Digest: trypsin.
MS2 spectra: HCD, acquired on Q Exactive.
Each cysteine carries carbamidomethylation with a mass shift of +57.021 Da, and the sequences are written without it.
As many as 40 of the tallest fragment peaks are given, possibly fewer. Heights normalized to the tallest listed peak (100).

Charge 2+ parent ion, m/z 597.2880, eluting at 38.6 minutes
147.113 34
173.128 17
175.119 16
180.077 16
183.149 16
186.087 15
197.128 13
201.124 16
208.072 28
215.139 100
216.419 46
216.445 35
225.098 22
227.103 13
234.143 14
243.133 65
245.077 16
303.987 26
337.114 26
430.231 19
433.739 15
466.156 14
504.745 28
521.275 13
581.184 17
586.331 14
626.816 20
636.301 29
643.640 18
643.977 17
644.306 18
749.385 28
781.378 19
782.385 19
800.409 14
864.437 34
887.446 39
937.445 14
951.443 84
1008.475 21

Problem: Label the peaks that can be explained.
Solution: 147.113 y1, 521.275 y4, 636.301 y5, 749.385 y6, 951.443 y8, 243.133 b2, 800.409 y7-CH4SO, 887.446 y8-CH4SO, 215.139 a2

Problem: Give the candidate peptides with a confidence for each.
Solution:
1) LESDIDNM(ox)LK [98%]